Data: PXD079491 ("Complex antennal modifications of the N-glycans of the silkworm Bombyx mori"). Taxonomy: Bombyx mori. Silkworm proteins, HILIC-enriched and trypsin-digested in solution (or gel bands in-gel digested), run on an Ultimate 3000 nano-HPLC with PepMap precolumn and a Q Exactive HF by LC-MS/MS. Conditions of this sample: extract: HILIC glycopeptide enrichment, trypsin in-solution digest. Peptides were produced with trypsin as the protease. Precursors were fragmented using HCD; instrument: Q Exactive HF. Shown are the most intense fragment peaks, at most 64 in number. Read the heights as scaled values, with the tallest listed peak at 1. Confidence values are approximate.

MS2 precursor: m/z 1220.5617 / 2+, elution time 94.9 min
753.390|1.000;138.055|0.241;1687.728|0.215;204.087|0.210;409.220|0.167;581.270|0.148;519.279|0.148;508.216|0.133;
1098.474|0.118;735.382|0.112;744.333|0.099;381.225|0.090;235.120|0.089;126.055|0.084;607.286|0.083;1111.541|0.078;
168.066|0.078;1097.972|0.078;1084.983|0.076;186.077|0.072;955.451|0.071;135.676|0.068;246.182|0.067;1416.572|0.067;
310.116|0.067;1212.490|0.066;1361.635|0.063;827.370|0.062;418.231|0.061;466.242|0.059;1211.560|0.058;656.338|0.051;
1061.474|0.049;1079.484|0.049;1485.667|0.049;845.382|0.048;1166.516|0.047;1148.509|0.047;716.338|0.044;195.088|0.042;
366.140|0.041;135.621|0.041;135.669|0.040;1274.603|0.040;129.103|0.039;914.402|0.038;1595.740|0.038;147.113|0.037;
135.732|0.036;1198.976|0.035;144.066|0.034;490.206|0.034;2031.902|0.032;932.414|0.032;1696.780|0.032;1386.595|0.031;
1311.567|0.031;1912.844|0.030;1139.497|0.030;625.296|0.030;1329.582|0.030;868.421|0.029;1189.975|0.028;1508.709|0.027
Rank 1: SAIHGDYTSFSYGVSDPHTGDVK - 99%
Elemental formula: C107H154N28O38 | Error: +4.5 ppm | Explained intensity: 76% | Cleavages seen: 19 of 22 | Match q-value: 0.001 | Taxon: Bombyx mori | Neutral mass: 2439.109 Da | Cleavage: one end was not made by the enzyme
Assigned peaks: y1-H2O (129.103), y1 (147.113), int(HG) (195.088), int(PH) (235.120), y2 (246.182), int(HGD) (310.116), a4 (381.225), b4 (409.220), y4 (418.231), b5 (466.242), int(PHTGD) (508.216), y5 (519.279), b6 (581.270), int(PHTGDV) (607.286), y6 (656.338), a7 (716.338), y7-H2O (735.382), b7 (744.333), y7 (753.390), b8-H2O (827.370), b8 (845.382), y8 (868.421), b9-H2O (914.402), b9 (932.414), y9 (955.451), b10-H2O (1061.474), b10 (1079.484), y20 2+ (1084.983), b21 2+ (1097.972), b21 2+ M+1 (1098.474), y11 (1111.541), b11-H2O (1148.509), b11 (1166.516), p-H2O 2+ (1211.560), y12 (1274.603), b12-H2O (1311.567), b12 (1329.582), y13 (1361.635), b13 (1386.595), b14 (1485.667), y14 (1508.709), y15 (1595.740), b16 (1687.728), y16 (1696.780), y19 (2031.902)